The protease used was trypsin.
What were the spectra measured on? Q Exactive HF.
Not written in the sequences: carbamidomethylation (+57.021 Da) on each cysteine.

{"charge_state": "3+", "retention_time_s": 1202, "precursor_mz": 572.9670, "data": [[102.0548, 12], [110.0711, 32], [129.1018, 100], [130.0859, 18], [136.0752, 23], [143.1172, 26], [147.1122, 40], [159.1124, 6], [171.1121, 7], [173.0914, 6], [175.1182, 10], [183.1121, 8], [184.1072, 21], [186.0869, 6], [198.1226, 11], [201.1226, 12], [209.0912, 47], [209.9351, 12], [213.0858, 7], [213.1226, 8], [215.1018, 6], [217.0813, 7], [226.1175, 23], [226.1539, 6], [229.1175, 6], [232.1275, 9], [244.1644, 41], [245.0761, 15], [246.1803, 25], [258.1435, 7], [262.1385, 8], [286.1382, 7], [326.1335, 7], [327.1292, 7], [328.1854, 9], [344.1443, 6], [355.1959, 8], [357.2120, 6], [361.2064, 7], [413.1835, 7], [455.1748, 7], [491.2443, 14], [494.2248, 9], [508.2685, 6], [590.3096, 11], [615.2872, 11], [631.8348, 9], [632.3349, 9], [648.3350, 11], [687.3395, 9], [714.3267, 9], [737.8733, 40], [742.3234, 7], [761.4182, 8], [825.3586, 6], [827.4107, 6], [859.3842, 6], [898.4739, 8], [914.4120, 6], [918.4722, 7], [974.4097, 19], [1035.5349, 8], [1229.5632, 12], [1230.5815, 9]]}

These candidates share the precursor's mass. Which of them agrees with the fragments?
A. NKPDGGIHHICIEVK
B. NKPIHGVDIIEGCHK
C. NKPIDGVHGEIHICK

Option A, NKPDGGIHHICIEVK. For the b and y ions, the match counts are 9 for A, 2 for B and 3 for C.

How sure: near certain, 99%
What each peak is: 129.1018 = y1-H2O+; 147.1122 = y1+; 737.8733 = y13++; 110.0711 = H immonium; 246.1803 = y2+; 226.1175 = b2-NH3+; 130.0859 = y1-NH3+; 102.0548 = E immonium; 648.3350 = y5+; 615.2872 = b11++; 632.3349 = y11++ isotope; 631.8348 = y11++; 898.4739 = y7+; 1035.5349 = y8+; 761.4182 = y6+; 327.1292 = int(PDGG); 357.2120 = y3-H2O+